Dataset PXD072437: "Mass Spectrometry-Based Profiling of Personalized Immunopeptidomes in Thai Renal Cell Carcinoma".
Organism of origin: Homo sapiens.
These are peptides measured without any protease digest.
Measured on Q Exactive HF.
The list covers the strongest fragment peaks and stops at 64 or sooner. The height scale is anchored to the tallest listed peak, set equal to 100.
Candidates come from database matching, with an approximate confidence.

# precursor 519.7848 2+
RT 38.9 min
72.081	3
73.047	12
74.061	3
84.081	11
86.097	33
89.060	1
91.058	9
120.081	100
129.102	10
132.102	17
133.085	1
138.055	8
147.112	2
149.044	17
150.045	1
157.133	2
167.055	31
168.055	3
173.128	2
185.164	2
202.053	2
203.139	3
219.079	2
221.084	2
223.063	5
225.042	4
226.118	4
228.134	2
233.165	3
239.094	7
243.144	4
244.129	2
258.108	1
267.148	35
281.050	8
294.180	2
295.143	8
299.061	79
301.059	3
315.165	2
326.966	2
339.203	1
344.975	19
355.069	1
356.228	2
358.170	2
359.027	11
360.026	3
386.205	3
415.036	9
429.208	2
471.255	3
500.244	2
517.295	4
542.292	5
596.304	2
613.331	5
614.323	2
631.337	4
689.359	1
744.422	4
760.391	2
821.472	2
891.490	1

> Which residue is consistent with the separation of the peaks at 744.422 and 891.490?
The residue matching the gap of 147.068 is phenylalanine (F), residue mass 147.068.

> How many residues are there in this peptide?
9 residues long.

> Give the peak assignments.
84.081 imm. K-NH3, 86.097 imm. L/I, 120.081 imm. F, 132.102 y1+, 203.139 y2+, 228.134 internal LN, 243.144 internal NK, 244.129 internal KD, 258.108 internal DAA, 267.148 a2+, 295.143 b2+, 315.165 internal KDA, 356.228 internal LNK, 358.170 internal NKD, 429.208 internal NKDA, 471.255 internal LNKD, 517.295 y5+, 613.331 y6-H2O+, 631.337 y6+, 744.422 y7+, 891.490 y8+

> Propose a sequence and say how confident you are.
FFLNKDAAL, very strong

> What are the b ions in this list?
b2.

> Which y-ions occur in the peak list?
y1, y2, y5, y6, y7 and y8.

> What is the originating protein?
Vascular endothelial growth factor receptor 1 (FLT1, P17948), residues 928 to 936.

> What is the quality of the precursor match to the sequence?
+0.4 ppm, based on a calculated m/z of 519.7846.